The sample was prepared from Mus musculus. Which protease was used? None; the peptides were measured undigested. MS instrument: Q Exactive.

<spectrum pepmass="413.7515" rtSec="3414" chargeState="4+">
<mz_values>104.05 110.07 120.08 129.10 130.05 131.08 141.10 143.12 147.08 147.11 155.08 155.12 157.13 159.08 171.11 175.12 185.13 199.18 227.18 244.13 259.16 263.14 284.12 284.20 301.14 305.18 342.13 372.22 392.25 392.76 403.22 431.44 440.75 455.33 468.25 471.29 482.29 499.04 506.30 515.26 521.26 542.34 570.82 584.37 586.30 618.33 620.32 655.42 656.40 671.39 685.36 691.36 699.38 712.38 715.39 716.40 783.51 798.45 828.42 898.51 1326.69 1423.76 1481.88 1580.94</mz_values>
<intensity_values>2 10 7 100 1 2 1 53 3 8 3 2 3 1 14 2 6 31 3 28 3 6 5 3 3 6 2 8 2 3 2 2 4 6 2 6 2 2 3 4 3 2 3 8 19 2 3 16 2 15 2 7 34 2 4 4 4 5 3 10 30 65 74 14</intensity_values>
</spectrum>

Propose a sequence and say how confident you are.
AVSARAEAIKALVKPQ
Match probability: 99%

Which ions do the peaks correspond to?
130.05	y1-NH3
143.12	a2
147.08	y1
171.11	b2
244.13	y2
284.20	internal-ALV
372.22	y3
392.25	y7(2+)
471.29	y4
584.37	y5
655.42	y6
685.36	b7
783.51	y7
1481.88	y14
1580.94	y15